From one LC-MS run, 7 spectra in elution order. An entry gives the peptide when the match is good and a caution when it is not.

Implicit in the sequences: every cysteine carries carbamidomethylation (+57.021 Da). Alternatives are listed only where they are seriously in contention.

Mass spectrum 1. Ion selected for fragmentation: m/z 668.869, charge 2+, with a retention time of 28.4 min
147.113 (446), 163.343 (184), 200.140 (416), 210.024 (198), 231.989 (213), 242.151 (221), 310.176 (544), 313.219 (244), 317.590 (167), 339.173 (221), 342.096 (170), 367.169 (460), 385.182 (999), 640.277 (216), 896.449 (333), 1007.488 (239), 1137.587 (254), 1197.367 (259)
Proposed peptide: AKLQDINMIYK
Est. probability: 90%
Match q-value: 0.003
Stretches of unproven order: A1-K2, D5-I9
Peak identities: 147.113: y1; 310.176: y2; 896.449: y7; 1137.587: y9; 200.140: b2; 313.219: b3; 1007.488: y8-NH3; 242.151: LQ internal

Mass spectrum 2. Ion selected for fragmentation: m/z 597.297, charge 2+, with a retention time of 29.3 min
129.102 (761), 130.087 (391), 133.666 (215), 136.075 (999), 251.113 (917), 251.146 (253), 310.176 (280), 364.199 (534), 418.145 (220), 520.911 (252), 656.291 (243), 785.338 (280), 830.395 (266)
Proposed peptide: [Acetyl]-AHLYEEVYK
Est. probability: 75%
Peak identities: 310.176: y2; 830.395: y6; 251.113: b2; 364.199: b3; 785.338: b6; 129.102: y1-H2O; 130.087: y1-NH3; 136.075: Imm-Y

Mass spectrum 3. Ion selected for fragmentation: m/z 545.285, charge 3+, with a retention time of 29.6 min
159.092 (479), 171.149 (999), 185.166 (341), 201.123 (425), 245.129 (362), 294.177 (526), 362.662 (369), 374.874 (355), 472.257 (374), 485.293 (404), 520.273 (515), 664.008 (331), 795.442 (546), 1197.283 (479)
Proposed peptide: ISSNENLDKLPEFK
Est. probability: 60%
Peak identities: 294.177: y2; 520.273: y4; 201.123: b2

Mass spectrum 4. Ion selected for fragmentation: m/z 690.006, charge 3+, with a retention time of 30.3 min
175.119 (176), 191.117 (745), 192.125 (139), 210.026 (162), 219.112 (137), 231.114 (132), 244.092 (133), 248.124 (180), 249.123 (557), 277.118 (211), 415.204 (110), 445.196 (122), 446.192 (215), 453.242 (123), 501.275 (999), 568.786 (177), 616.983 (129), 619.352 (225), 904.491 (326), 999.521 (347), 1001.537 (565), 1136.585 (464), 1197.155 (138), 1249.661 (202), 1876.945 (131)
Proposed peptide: AFENEDIIHTEGNINPVR
Est. probability: 90%
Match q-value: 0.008
Stretches of unproven order: A1-F2, E3-I7, T10-V17
Peak identities: 175.119: y1; 999.521: y9; 1136.585: y10; 568.786: y10 2+; 1249.661: y11; 219.112: b2; 191.117: a2

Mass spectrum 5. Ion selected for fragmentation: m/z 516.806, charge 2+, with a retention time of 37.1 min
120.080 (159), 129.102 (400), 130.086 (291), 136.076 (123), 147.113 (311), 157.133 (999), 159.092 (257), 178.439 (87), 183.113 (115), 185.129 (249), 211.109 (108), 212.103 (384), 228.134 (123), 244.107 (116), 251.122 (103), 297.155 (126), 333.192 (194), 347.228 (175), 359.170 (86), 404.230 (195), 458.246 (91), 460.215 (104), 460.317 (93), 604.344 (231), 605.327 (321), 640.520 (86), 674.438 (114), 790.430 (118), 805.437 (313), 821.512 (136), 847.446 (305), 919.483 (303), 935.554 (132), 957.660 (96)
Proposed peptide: unidentified

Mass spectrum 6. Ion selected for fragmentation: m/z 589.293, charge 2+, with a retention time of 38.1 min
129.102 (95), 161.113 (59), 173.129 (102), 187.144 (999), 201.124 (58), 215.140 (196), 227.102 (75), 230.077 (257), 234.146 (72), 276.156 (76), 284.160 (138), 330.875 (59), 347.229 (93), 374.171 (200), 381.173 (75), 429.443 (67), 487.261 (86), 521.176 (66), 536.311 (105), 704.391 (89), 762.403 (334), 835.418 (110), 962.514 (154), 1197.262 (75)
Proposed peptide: DNIMEEVLSK
Est. probability: 95%
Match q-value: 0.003
Stretches of unproven order: D1-N2, E5-V7, S9-K10
Peak identities: 234.146: y2; 347.229: y3; 704.391: y6; 835.418: y7; 230.077: b2; 129.102: y1-H2O

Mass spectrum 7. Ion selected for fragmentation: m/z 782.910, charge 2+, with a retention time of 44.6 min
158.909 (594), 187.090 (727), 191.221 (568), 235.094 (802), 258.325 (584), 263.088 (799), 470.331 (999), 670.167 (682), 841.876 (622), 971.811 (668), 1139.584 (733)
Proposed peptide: MMLEDFNTLPLIK
Est. probability: 60%
Peak identities: 470.331: y4; 263.088: b2; 235.094: a2

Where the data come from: BioID proximity labelling in gametocytes, streptavidin enrichment of biotinylated proteins, then LC-MS/MS proteomics. Proteins were digested with trypsin. The method of fragmentation was HCD.